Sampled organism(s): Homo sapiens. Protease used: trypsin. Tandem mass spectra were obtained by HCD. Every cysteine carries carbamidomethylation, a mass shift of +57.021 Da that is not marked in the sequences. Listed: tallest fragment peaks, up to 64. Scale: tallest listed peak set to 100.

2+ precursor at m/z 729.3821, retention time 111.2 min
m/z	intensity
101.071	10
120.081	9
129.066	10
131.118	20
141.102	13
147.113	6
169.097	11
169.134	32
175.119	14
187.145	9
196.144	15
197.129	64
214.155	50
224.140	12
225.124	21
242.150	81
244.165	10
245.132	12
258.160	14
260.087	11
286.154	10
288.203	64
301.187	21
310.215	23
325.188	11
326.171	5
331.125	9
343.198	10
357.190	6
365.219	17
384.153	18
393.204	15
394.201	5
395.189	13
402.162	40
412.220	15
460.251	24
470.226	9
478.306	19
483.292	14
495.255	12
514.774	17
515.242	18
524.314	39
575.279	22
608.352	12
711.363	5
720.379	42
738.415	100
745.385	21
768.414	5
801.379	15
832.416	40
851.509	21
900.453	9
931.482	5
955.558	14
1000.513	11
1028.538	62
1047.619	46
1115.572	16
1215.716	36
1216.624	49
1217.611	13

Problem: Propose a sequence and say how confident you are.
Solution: {"QITSPVSGIN(deam)GDIR": "99%"}

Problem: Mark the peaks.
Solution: a1+ = 101.071, int PV-CO = 169.134, y1+ = 175.119, int PV = 197.129, a2+ = 214.155, b2-H2O+ = 224.140, b2-NH3+ = 225.124, b2+ = 242.150, y2+ = 288.203, b3-H2O+ = 325.188, b3-NH3+ = 326.171, b3+ = 343.198, b4-H2O+ = 412.220, y4+ = 460.251, y10++ = 514.774, y5+ = 575.279, p-H2O++ = 720.379, y7+ = 745.385, y8+ = 832.416, y9+ = 931.482, y10+ = 1028.538, y11+ = 1115.572, y12+ = 1216.624